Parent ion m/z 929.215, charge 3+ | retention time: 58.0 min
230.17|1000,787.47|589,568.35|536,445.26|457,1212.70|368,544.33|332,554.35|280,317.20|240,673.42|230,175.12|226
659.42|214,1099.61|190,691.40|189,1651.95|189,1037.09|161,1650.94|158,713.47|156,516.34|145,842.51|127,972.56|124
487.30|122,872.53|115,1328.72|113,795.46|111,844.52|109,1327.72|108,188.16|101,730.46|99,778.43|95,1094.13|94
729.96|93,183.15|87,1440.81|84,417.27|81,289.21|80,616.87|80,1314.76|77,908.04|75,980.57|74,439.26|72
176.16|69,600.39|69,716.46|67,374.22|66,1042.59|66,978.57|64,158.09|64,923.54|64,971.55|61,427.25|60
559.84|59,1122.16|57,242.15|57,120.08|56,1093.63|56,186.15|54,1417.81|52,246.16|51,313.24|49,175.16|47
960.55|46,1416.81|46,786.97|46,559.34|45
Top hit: [TMT6plex]-SQVFSK[TMT6plex]PILDLGAEELILQAR
Probability: 99%
Modifications: a TMT 6/10/11-plex tag on the N-terminus and a TMT 6/10/11-plex tag on K6
Source protein: Armadillo repeat-containing protein 6 (Armc6, Q8BNU0)
Position in protein: 412-432
Measured neutral mass: 2784.623 Da
Order taken from the database: none
Fragment assignments:
120.08 imm F
158.09 y_1-17
175.12 y_1
230.17 tag ion
242.15 internal LQ
246.16 y_2
289.21 a_1
317.20 b_1
374.22 y_3
417.27 a_2
427.25 b_2-18
439.26 internal PILD
445.26 b_2
487.30 y_4
516.34 a_3
544.33 b_3
559.34 b_6-18^2
559.84 b_6-18^2 M+1
568.35 b_6^2
600.39 y_5
616.87 b_7^2
673.42 b_8^2
691.40 b_4
713.47 y_6
729.96 b_9^2
730.46 b_9^2 M+1
778.43 b_5
787.47 b_10^2
842.51 y_7
872.53 b_12^2
908.04 b_13^2
923.54 precursor-17^3
971.55 y_8
972.56 b_14^2
1037.09 b_15^2
1042.59 y_9
1093.63 b_16^2
1094.13 b_16^2 M+1
1099.61 y_10
1212.70 y_11
1327.72 y_12
1328.72 y_12 M+1
1440.81 y_13
1650.94 y_15
1651.95 y_15 M+1

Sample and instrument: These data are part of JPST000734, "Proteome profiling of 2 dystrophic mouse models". In terms of species, the sample is from Mus musculus. Experimental condition: strain: C57BL/6 background; material: tibialis anterior muscle; health: mixed: healthy and Duchenne muscular dystrophy models; time: 16 weeks of age; multiplexed genotypes: wild type, mdx, mdx52 (3 mice each); fraction: IEF fraction 69. Digestion: trypsin. Instrument: Q Exactive, HCD.